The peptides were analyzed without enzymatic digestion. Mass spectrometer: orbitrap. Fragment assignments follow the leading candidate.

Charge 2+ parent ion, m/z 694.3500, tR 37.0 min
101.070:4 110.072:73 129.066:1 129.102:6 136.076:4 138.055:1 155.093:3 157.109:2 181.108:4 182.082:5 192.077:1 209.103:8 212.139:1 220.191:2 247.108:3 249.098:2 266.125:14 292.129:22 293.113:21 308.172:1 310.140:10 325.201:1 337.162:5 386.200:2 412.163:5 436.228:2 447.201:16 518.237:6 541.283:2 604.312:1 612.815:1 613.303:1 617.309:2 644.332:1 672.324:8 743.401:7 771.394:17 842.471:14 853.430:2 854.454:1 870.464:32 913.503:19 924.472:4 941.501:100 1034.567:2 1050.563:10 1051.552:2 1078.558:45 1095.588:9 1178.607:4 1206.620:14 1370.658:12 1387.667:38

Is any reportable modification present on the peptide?
No modification to report.

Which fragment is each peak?
101.070 [immonium Q] | 110.072 [immonium H] | 136.076 [immonium Y] | 181.108 [internal-AH-CO] | 182.082 [y1] | 209.103 [internal-AH] | 266.125 [internal-HQ] | 292.129 [y2-H2O] | 293.113 [y2-NH3] | 308.172 [internal-VAH] | 310.140 [y2] | 337.162 [internal-AHQ] | 386.200 [b6^2+] | 436.228 [internal-VAHQ] | 447.201 [y3] | 518.237 [y4] | 541.283 [b4] | 617.309 [y5] | 644.332 [a5] | 672.324 [b5] | 743.401 [a6] | 771.394 [b6] | 842.471 [a7] | 853.430 [b7-NH3] | 870.464 [b7] | 913.503 [a8] | 924.472 [b8-NH3] | 941.501 [b8] | 1050.563 [a9] | 1078.558 [b9] | 1206.620 [b10]

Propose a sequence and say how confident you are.
RQQQMVVAHQY
Assignment confidence: very strong

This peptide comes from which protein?
Tensin-3 (TNS3, Q68CZ2), residues 591 to 601.

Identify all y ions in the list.
y1, y2, y3, y4 and y5.